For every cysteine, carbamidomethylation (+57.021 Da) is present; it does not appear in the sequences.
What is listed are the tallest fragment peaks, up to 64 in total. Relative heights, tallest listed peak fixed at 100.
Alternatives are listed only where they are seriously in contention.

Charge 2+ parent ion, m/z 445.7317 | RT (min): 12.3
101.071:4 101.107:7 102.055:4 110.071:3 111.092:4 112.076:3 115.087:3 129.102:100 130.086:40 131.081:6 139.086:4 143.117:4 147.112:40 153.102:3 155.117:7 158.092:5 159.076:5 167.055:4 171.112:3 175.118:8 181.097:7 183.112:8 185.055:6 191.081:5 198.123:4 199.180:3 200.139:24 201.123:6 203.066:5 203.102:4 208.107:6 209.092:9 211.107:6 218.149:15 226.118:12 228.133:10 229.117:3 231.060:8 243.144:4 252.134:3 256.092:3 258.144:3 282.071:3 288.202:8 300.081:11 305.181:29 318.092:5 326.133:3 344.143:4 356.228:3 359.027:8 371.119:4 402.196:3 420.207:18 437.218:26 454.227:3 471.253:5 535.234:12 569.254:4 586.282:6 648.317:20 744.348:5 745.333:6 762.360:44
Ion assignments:
147.112 y1 +K
218.149 y2 +A
305.181 y3 +S
420.207 y4 +D
535.234 y5 +D
648.317 y6 +L
762.360 y7 +N
243.144 b2 +KN
356.228 b3 +L
471.253 b4 +D
586.282 b5 +D
744.348 b7 +SA
129.102 y1-H2O
130.086 y1-NH3
200.139 y2-H2O
201.123 y2-NH3
402.196 y4-H2O
745.333 y7-NH3
226.118 b2-NH3
454.227 b4-NH3
569.254 b5-NH3
101.107 a1
437.218 parent-NH3(2+)
131.081 int. SA-CO
159.076 int. SA
185.055 int. DS-H2O
203.066 int. DS
228.133 int. NL
229.117 int. LD
231.060 int. DD
300.081 int. DDS-H2O
318.092 int. DDS
344.143 int. LDD
Rank 1: KNLDDSAK (prob. 99%)
Chemical formula: C36H63N11O15 | Calculated monoisotopic mass: 889.4505 Da | Explained intensity: 77% | Bonds covered: 7 of 7 | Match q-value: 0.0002 | Observed mass: 889.449 Da | Order not shown by the fragments: none

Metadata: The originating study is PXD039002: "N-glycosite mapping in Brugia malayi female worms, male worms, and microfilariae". This one is from Brugia malayi. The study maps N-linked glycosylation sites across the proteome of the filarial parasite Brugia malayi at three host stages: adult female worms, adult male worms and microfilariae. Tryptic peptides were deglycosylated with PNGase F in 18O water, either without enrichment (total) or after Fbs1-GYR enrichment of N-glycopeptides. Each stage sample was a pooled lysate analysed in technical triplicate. Experimental condition: material: microfilariae; time: microfilariae; treatment: PNGase F deglycosylation in 18O water; extract: total tryptic peptides (no enrichment). The protease here was trypsin. Fragmentation by HCD; spectra measured on Q Exactive.